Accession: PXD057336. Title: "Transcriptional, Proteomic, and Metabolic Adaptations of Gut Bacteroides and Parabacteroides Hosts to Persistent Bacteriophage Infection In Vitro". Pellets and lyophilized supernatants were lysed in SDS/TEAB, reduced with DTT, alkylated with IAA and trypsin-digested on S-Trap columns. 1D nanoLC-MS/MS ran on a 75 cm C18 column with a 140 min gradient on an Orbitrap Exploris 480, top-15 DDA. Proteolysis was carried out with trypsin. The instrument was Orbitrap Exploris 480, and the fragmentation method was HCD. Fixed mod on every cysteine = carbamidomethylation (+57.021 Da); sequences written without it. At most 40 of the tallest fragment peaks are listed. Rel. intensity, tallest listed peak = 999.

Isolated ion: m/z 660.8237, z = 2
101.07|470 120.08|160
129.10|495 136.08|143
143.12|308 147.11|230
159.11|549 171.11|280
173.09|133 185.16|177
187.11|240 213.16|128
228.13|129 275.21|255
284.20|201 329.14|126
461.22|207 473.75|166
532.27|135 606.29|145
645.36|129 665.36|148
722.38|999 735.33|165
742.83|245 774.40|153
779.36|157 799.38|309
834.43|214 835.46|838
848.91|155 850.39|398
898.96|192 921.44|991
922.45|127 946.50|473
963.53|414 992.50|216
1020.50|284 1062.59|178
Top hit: AEQAFELAEQGK (highly likely, 90%)
PTMs: none; Chemical formula: C57H89N15O21; Theoretical neutral mass: 1319.6357 Da; Precursor mass error: -2.2 ppm; Matched intensity: 22%; Backbone bonds with an ion: 5 of 11; Measured neutral mass: 1319.633 Da; Residues the ladder does not order: A1-Q3, A4-F5, A8-G11
Peaks accounted for:
101.07|470[Imm-Q] 120.08|160[Imm-F]
129.10|495[y1-H2O] 136.08|143[?]
143.12|308[?] 147.11|230[y1]
159.11|549[?] 171.11|280[?]
173.09|133[a2] 185.16|177[?]
187.11|240[y2-NH3] 213.16|128[?]
228.13|129[?] 275.21|255[?]
284.20|201[?] 329.14|126[b3]
461.22|207[?] 473.75|166[?]
532.27|135[y5] 606.29|145[?]
645.36|129[y6] 665.36|148[?]
722.38|999[?] 735.33|165[?]
742.83|245[?] 774.40|153[y7]
779.36|157[?] 799.38|309[?]
834.43|214[?] 835.46|838[?]
848.91|155[?] 850.39|398[?]
898.96|192[?] 921.44|991[?]
922.45|127[?] 946.50|473[?]
963.53|414[?] 992.50|216[y9]
1020.50|284[?] 1062.59|178[?]
Probable second peptide in the scan: SVEKDGYAAVQLGFQDKK/3 at m/z 661.68, with 275.21 [y2], 665.36 [y5], 722.38 [y6], 779.36 [b7], 835.46 [y7], 850.39 [b8], 921.44 [b9], 963.53 [y8], 1020.50 [b10], 1062.59 [y9]